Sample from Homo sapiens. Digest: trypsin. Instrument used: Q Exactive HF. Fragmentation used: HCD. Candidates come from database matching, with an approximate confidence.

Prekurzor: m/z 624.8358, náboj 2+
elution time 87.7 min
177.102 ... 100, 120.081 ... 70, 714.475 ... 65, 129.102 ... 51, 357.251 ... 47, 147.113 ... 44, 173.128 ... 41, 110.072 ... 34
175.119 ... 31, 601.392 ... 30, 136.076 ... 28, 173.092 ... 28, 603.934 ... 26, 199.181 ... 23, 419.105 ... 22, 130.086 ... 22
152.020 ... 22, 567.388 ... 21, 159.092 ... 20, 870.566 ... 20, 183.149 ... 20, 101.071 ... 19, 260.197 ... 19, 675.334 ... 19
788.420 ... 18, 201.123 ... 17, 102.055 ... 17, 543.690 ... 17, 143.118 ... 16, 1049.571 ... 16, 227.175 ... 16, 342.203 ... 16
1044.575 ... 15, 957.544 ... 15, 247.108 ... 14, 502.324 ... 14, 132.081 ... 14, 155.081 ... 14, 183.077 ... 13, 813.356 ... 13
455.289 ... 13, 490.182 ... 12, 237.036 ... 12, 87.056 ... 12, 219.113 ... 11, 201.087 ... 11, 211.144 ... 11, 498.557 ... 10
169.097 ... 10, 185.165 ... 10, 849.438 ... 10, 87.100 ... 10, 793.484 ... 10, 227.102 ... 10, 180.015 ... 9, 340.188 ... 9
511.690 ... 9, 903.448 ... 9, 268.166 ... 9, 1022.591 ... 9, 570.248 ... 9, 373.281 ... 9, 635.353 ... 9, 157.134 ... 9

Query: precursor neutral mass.
Neutral mass: 1247.657 Da; formula: (m/z − 1.00728) × 2.

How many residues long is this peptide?
A total of 10 residues.

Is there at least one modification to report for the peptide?
Yes, this peptide has carbamidomethylation on the N-terminus.

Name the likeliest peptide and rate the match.
(cam)-FSDQFPLPLK
How sure: 90%

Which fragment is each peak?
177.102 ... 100 a1, 120.081 ... 70 immonium F, 714.475 ... 65 unassigned, 129.102 ... 51 y1-H2O, 357.251 ... 47 y3, 147.113 ... 44 y1, 173.128 ... 41 unassigned, 110.072 ... 34 unassigned
175.119 ... 31 unassigned, 601.392 ... 30 unassigned, 136.076 ... 28 unassigned, 173.092 ... 28 unassigned, 603.934 ... 26 unassigned, 199.181 ... 23 unassigned, 419.105 ... 22 unassigned, 130.086 ... 22 y1-NH3
152.020 ... 22 unassigned, 567.388 ... 21 y5, 159.092 ... 20 unassigned, 870.566 ... 20 unassigned, 183.149 ... 20 unassigned, 101.071 ... 19 immonium Q, 260.197 ... 19 y2, 675.334 ... 19 unassigned
788.420 ... 18 unassigned, 201.123 ... 17 unassigned, 102.055 ... 17 unassigned, 543.690 ... 17 unassigned, 143.118 ... 16 unassigned, 1049.571 ... 16 unassigned, 227.175 ... 16 unassigned, 342.203 ... 16 unassigned
1044.575 ... 15 y9, 957.544 ... 15 y8, 247.108 ... 14 unassigned, 502.324 ... 14 unassigned, 132.081 ... 14 unassigned, 155.081 ... 14 unassigned, 183.077 ... 13 unassigned, 813.356 ... 13 unassigned
455.289 ... 13 unassigned, 490.182 ... 12 unassigned, 237.036 ... 12 unassigned, 87.056 ... 12 unassigned, 219.113 ... 11 unassigned, 201.087 ... 11 unassigned, 211.144 ... 11 unassigned, 498.557 ... 10 unassigned
169.097 ... 10 unassigned, 185.165 ... 10 unassigned, 849.438 ... 10 unassigned, 87.100 ... 10 unassigned, 793.484 ... 10 unassigned, 227.102 ... 10 unassigned, 180.015 ... 9 unassigned, 340.188 ... 9 unassigned
511.690 ... 9 unassigned, 903.448 ... 9 unassigned, 268.166 ... 9 unassigned, 1022.591 ... 9 unassigned, 570.248 ... 9 unassigned, 373.281 ... 9 unassigned, 635.353 ... 9 unassigned, 157.134 ... 9 unassigned

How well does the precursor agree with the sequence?
The error is +1.6 ppm relative to the theoretical m/z of 624.8348.

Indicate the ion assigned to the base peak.
What appears at m/z 177.102 is a1, namely the first residue (F), charge 1+, minus CO.